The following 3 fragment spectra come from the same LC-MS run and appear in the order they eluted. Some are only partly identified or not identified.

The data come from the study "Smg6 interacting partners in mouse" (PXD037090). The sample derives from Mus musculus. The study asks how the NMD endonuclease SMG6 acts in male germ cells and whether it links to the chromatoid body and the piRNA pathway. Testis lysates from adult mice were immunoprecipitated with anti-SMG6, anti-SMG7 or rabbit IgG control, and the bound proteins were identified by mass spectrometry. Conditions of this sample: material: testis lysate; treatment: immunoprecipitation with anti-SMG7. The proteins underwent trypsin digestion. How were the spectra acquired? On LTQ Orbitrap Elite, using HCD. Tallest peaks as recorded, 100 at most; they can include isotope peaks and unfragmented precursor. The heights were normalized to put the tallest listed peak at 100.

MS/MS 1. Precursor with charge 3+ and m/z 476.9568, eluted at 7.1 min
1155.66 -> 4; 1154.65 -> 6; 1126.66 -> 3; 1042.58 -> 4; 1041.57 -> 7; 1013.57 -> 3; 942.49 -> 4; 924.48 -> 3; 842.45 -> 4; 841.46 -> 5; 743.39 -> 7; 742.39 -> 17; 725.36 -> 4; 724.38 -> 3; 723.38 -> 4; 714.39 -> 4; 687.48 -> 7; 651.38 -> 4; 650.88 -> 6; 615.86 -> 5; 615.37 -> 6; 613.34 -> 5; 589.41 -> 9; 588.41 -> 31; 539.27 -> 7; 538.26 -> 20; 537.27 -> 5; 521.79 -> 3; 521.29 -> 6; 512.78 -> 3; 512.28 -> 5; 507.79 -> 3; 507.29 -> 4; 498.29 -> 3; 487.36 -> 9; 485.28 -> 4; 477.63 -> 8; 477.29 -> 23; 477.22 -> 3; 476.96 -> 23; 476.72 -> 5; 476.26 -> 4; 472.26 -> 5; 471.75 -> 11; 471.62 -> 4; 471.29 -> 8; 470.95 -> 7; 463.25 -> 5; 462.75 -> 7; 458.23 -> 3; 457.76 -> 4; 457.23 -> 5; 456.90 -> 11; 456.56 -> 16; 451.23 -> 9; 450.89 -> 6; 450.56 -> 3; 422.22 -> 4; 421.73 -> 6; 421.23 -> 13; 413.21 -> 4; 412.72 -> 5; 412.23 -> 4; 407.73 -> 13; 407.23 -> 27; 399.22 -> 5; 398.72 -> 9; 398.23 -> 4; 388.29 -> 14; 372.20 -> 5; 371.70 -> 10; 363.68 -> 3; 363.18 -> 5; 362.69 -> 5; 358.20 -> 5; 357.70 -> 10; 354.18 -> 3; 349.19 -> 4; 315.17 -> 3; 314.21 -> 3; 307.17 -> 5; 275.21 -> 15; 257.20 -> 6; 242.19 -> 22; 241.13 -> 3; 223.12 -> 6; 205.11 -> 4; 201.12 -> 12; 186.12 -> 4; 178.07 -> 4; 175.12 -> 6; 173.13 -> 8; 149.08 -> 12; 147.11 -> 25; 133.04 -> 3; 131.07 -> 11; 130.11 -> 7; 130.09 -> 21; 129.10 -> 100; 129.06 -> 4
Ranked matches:
1) QSQRLTVLLDKK (0.85)
2) QSQRLTVLDLKK (0.05)
These differ by one swap of neighbours.
Calculated mass: 1427.8460 Da | Precursor error: +1.8 ppm | Explained intensity: 43%
Assignments for the first candidate: 147.11 y1 | 275.21 y2 | 613.34 b5 | 307.17 b5^2 | 714.39 b6 | 357.70 b6^2 | 407.23 b7^2 | 1154.65 b10 | 129.10 y1-18 | 130.09 y1-17 | 257.20 y2-18 | 349.19 b6-17^2 | 398.23 b7-18^2 | 398.72 b7-17^2 | 1126.66 a10 | 470.95 precursor-18^3 | 476.96 precursor^3 | 314.21 int. LTV | 372.20 int. SQR | 485.28 int. SQRL | 130.11 y1-18 M+1 | 358.20 b6^2 M+1 | 399.22 b7-17^2 M+1 | 407.73 b7^2 M+1 | 471.29 precursor-18^3 M+1 | 471.62 precursor-18^3 M+2 | 477.29 precursor^3 M+1 | 477.63 precursor^3 M+2 | 1155.66 b10 M+1

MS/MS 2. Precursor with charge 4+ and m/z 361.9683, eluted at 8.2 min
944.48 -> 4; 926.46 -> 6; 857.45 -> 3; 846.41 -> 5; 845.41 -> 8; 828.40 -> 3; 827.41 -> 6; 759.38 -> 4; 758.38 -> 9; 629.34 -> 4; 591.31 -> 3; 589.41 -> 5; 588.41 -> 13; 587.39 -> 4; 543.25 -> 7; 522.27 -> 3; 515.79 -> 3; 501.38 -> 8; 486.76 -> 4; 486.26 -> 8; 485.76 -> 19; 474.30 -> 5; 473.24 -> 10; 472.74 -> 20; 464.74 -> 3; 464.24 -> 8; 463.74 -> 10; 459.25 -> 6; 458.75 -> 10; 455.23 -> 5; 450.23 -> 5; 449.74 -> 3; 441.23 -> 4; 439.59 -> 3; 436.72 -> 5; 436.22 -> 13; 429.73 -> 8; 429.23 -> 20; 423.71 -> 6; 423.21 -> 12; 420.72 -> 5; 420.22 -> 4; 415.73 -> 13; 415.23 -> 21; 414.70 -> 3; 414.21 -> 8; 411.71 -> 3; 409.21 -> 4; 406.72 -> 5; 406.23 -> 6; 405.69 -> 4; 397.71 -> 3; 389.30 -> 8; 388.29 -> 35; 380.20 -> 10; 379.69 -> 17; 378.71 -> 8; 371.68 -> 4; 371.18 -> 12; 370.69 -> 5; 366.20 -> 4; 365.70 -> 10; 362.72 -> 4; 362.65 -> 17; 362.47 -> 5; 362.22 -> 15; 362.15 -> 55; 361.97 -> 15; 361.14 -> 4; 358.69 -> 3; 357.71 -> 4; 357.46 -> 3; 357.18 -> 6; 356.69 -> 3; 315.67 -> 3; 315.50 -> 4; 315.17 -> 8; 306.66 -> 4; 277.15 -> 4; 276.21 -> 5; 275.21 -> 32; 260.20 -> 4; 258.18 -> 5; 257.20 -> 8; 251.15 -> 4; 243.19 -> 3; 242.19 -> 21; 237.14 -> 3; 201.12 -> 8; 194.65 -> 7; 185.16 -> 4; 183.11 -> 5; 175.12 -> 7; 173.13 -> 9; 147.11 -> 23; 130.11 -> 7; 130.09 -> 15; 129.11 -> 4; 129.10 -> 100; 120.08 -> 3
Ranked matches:
1) TQSLELANSLKIK (0.70)
Assignments: 147.11 y1 | 260.20 y2 | 388.29 y3 | 194.65 y3^2 | 501.38 y4 | 588.41 y5 | 857.45 b8 | 944.48 b9 | 129.10 y1-18 | 130.09 y1-17 | 242.19 y2-18 | 926.46 b9-18 | 357.46 precursor-18^4 | 357.71 precursor-17^4 | 130.11 y1-18 M+1 | 243.19 y2-18 M+1 | 389.30 y3 M+1 | 589.41 y5 M+1

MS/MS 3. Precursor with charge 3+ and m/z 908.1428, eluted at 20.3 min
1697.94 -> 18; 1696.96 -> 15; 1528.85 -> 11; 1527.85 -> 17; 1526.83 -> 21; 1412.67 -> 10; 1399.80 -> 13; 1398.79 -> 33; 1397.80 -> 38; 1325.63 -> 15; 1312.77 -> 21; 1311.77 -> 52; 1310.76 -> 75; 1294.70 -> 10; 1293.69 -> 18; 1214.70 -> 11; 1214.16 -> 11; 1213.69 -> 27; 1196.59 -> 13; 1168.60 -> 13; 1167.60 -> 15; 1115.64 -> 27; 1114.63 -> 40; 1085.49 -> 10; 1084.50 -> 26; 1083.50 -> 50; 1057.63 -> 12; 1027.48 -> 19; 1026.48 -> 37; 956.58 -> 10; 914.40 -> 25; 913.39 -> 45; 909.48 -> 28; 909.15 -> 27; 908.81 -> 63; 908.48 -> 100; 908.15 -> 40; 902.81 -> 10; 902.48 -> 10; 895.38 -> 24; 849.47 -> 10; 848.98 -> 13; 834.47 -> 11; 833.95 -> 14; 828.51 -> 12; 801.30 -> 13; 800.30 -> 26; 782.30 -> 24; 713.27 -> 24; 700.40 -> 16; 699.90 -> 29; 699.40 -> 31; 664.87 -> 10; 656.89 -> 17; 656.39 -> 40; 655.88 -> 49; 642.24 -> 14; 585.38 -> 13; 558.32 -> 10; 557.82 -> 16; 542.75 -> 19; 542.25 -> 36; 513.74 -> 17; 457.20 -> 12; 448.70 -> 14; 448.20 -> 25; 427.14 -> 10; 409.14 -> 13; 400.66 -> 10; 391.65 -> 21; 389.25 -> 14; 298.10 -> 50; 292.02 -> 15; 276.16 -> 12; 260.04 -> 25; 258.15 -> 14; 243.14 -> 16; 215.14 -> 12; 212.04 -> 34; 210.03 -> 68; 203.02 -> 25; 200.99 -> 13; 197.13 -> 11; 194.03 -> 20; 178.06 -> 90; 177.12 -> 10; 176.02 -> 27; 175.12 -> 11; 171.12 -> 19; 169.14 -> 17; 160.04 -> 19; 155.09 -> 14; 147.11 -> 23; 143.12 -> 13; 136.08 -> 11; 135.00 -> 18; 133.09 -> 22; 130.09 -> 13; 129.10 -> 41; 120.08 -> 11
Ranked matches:
1) HC[Carbamidomethyl]ESQASLLGLESPVGTQSRPVLEK (0.90)
Calculated mass: 2721.3756 Da | Precursor error: +11.4 ppm | Explained intensity: 71%
Assignments: 147.11 y1 | 276.16 y2 | 389.25 y3 | 828.51 y7 | 1114.63 y10 | 557.82 y10^2 | 1310.76 y12 | 655.88 y12^2 | 1397.80 y13 | 699.40 y13^2 | 1526.83 y14 | 1696.96 y16 | 848.98 y16^2 | 298.10 b2 | 427.14 b3 | 642.24 b5 | 713.27 b6 | 800.30 b7 | 400.66 b7^2 | 913.39 b8 | 457.20 b8^2 | 1026.48 b9 | 513.74 b9^2 | 1083.50 b10 | 542.25 b10^2 | 1196.59 b11 | 1325.63 b12 | 1412.67 b13 | 1167.60 b22^2 | 129.10 y1-18 | 130.09 y1-17 | 258.15 y2-18 | 409.14 b3-18 | 782.30 b7-18 | 391.65 b7-18^2 | 895.38 b8-18 | 448.20 b8-18^2 | 1168.60 a11 | 908.15 precursor^3 | 143.12 int. LG-28 | 169.14 int. PV-28 | 171.12 int. LG | 197.13 int. PV | 215.14 int. LE-28 | 243.14 int. LE | 448.70 b8-18^2 M+1 | 542.75 b10^2 M+1 | 558.32 y10^2 M+1 | 656.39 y12^2 M+1 | 656.89 y12^2 M+2 | 699.90 y13^2 M+1 | 801.30 b7 M+1 | 849.47 y16^2 M+1 | 908.48 precursor^3 M+1 | 908.81 precursor^3 M+2 | 909.15 precursor^3 M+3 | 914.40 b8 M+1 | 1027.48 b9 M+1 | 1084.50 b10 M+1 | 1085.49 b10 M+2 | 1115.64 y10 M+1 | 1311.77 y12 M+1 | 1312.77 y12 M+2 | 1398.79 y13 M+1 | 1399.80 y13 M+2 | 1527.85 y14 M+1 | 1528.85 y14 M+2